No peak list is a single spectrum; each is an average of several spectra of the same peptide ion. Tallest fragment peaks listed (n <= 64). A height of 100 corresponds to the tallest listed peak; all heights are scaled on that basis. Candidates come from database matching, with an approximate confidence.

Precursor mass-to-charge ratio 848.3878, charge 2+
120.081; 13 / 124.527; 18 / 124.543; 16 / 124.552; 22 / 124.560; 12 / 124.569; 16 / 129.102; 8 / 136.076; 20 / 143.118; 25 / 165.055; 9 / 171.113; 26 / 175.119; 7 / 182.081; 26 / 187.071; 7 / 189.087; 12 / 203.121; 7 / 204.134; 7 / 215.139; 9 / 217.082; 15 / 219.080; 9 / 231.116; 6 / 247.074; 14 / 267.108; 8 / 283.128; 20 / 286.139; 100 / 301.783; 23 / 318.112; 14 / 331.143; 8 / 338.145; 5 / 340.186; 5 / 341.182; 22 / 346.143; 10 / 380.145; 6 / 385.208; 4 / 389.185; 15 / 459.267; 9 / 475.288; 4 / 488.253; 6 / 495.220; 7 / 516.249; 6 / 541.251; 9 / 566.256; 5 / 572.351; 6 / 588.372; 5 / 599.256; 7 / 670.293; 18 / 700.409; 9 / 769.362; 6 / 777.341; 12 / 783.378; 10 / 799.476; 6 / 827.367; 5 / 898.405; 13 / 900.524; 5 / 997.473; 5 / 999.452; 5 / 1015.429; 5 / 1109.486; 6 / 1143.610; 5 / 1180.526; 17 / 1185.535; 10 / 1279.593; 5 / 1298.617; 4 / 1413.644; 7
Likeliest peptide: VADMVANFAHEIDTY
P(correct): 99%
Close rivals: n/a
Calculated monoisotopic mass: 1694.7610 Da; Cleavages seen: 10 of 14; Source protein: Periplasmic trehalase (treA, P13482); Position in protein: 177-191; Species: Escherichia coli
Annotated peaks:
286.139 b3
182.081 y1
171.113 b2
143.118 a2
283.128 y2
136.076 immonium Y
1180.526 y10
318.112 int(ADM)
120.081 immonium F
777.341 y6
346.143 int(DMV)
1185.535 b11
495.220 int(HEID)
1413.644 b13
516.249 b5
488.253 a5
380.145 y3-H2O
1109.486 y9
338.145 int(AHE)
1279.593 y11
1298.617 b12

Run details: Species sampled: Escherichia coli. Ions fragmented via HCD.